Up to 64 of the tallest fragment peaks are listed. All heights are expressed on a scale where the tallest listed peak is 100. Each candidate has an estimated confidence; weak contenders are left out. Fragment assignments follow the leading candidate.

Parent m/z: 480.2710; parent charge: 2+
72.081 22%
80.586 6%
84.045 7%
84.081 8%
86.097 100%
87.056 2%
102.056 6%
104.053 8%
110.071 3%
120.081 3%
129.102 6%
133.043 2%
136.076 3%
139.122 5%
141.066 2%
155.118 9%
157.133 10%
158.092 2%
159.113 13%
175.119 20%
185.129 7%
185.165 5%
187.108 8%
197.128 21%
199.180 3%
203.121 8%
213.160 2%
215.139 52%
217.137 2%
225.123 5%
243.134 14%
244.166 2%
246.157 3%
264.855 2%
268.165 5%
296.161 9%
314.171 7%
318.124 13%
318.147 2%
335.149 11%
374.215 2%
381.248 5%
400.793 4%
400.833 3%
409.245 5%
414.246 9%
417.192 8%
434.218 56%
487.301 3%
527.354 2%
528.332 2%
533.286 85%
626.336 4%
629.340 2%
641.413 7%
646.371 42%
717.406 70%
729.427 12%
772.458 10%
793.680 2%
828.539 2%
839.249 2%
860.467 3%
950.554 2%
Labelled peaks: 72.081 = imm(V); 84.045 = imm(E-H2O); 86.097 = imm(L/I); 102.056 = a1+; 133.043 = imm(C(cam)); 157.133 = int(LA-CO); 158.092 = y1-NH3+; 175.119 = y1+; 185.129 = int(LA); 185.165 = int(LV-CO); 213.160 = int(LV); 215.139 = a2+; 225.123 = b2-H2O+; 243.134 = b2+; 296.161 = b3-H2O+; 314.171 = b3+; 318.124 = y2-NH3+; 335.149 = y2+; 409.245 = b4-H2O+; 417.192 = y3-NH3+; 434.218 = y3+; 533.286 = y4+; 629.340 = y5-NH3+; 646.371 = y5+; 717.406 = y6+
Best candidate: ELALVVC[Carbamidomethyl]R
Reliability: 99%
Mods: carbamidomethylation on C7; Chemical formula: C41H74N12O12S; Monoisotopic mass: 958.5270 Da; Mass error: +0.5 ppm; Bonds covered: 6 of 7; Protein match: Family S9 non-peptidase homologue (S09 family) (G4V8R6); Protein's organism: Schistosoma mansoni; Measured neutral mass: 958.527 Da

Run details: The sample is from Schistosoma mansoni. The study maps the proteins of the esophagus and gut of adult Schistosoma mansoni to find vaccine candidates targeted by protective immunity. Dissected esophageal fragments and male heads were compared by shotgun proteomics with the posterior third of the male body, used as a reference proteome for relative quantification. Conditions of this sample: material: esophageal fragment; time: adult, 45 days after mouse infection. Protein digestion was performed with trypsin.